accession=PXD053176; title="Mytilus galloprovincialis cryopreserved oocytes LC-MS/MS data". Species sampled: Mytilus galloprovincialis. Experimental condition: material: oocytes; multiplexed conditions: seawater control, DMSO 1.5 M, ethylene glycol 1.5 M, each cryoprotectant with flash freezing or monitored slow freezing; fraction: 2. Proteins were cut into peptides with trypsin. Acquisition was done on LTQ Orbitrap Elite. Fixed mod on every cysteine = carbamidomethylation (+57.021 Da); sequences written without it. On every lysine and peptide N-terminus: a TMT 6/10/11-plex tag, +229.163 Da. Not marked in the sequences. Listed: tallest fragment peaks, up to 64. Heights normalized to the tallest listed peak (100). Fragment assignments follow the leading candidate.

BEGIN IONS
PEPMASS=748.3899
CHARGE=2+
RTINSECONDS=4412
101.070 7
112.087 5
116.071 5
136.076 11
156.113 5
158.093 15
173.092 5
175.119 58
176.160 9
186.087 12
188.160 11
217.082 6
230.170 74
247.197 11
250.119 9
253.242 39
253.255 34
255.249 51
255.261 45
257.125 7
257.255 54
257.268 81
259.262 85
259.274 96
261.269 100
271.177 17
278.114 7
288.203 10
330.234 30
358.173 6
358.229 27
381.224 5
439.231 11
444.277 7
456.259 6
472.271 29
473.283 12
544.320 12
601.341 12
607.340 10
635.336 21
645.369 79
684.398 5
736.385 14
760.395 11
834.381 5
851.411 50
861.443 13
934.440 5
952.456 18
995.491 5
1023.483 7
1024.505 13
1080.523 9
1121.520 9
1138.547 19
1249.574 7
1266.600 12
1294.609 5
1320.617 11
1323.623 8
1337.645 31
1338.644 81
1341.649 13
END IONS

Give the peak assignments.
101.070 immonium Q, 112.087 immonium R-NH3, 136.076 immonium Y, 158.093 y1-NH3, 175.119 y1, 230.170 intact tag, 257.125 internal AGQ, 271.177 y2-NH3, 288.203 y2, 330.234 a1, 358.173 internal TAGQ, 358.229 b1, 444.277 a2, 456.259 y4-NH3, 472.271 b2, 473.283 y4, 544.320 y5, 607.340 a3, 635.336 b3, 645.369 y6, 736.385 b4, 760.395 y7, 834.381 b5-NH3, 851.411 b5, 861.443 y8, 934.440 b6-H2O, 952.456 b6, 1024.505 y9, 1080.523 b8, 1121.520 y10-NH3, 1138.547 y10

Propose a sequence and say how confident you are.
QNYTDTAGQLR (very strong)

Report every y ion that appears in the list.
y1, y2, y4, y5, y6, y7, y8, y9 and y10.

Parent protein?
Carnitine O-acetyltransferase (MGAL_10B052664, A0A8B6DJD2), residues 126 to 136.

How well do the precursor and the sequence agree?
Theoretical m/z = 748.3888, thus error = +1.5 ppm.